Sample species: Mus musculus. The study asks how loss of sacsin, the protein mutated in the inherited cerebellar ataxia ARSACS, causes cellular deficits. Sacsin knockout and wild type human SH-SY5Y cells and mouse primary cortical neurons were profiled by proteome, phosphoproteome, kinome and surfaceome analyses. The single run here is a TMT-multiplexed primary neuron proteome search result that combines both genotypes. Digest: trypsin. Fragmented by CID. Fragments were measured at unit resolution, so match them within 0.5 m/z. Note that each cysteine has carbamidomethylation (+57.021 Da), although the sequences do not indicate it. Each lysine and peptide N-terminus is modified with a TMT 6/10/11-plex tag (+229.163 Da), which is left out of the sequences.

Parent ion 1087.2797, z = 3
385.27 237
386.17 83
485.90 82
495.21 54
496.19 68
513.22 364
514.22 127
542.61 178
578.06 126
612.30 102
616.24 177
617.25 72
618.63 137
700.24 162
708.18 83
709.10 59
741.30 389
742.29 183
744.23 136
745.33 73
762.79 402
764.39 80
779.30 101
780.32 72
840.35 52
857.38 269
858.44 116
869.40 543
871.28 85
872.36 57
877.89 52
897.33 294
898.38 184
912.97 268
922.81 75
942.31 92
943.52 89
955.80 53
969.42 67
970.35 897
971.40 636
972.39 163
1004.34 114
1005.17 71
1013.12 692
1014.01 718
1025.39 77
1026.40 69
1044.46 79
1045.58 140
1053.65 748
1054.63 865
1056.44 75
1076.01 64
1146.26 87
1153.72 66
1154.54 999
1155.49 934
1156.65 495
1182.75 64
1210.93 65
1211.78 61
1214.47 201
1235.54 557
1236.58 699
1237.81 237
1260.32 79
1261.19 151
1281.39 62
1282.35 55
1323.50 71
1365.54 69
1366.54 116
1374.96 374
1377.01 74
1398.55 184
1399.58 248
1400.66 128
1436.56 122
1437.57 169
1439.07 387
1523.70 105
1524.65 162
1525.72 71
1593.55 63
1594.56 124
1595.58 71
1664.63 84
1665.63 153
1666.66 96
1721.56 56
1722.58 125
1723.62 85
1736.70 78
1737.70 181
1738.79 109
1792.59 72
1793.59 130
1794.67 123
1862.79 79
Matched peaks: y4 at 513.22; y5 at 612.30; y6 at 741.30; y8 at 897.33; y9 at 1025.39; y11 at 1235.54; y12 at 1398.55; y15 at 1736.70; y15++ at 869.40; y16++ at 912.97; y17++ at 969.42; y19++ at 1053.65; b4 at 616.24; b5 at 744.23; b6 at 857.38; b7 at 970.35; b7++ at 485.90; b9 at 1154.54; b12 at 1436.56; b13 at 1523.70; b17++ at 1013.12; b22++ at 1260.32; y4-H2O at 495.21; y4-NH3 at 496.19; y19-H2O++ at 1044.46; y4 13C at 514.22; b4 13C at 617.25; y6 13C at 742.29; b5 13C at 745.33; b6 13C at 858.44; y8 13C at 898.38; b7 13C at 971.40
Top hit: SLADQLLIAPANSPLQYPLQGVEVQPLR
Probability: 99%
Elemental formula: C145[13C]4H244N37[15N]O43
Calculated monoisotopic mass: 3258.8179 Da
Precursor mass error: -0.2 ppm
Intensity explained: 44%
Bond coverage: 15 of 27
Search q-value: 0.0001
Protein match: Beta-1,4 N-acetylgalactosaminyltransferase 1 (B4galnt1, Q09200)
Location: 131-158
Protein's organism: Mus musculus
Residues the ladder does not order: S1-D4, I8-A9, P10-A11, P14-Q16, P18-L19, G21-V22, Q25-R28